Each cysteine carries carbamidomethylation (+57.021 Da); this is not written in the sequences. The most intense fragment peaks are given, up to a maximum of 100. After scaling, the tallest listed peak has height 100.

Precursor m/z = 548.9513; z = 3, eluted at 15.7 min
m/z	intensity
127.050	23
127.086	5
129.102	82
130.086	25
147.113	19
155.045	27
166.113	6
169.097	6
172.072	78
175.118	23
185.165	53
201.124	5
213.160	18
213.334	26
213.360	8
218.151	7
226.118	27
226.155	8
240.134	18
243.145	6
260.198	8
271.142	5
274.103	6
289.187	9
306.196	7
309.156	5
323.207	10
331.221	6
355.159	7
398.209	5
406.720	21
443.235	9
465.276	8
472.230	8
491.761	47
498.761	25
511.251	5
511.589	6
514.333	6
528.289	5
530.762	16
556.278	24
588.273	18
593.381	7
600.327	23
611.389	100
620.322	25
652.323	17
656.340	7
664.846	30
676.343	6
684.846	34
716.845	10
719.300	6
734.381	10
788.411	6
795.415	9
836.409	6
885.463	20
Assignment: IVEKDTM[+15.9949]PPTGERR
P(correct): 0.99
Molecular formula: C68H117N21O24S
Share of listed intensity explained: 31%
Backbone bonds with an ion: 8 of 13
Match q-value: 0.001
Stretches of unproven order: T6-M7, P8-E12
Peak labels:
- 175.12: y1
- 331.22: y2
- 166.11: y2++
- 406.72: y7++
- 530.76: y9++
- 588.27: y10++
- 652.32: y11++
- 716.85: y12++
- 511.25: y13+++
- 213.16: b2
- 443.24: y3-NH3
- 795.42: y7-NH3
- 398.21: y7-NH3++
- 498.76: y9-CH4SO++
- 556.28: y10-CH4SO++
- 620.32: y11-CH4SO++
- 684.85: y12-CH4SO++
- 185.17: a2
- 511.59: y13+++ iso1

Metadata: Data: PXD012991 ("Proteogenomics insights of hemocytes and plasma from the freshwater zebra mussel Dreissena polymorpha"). organism=Dreissena polymorpha. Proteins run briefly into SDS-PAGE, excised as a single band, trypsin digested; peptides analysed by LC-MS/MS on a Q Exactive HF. Cleaved with trypsin.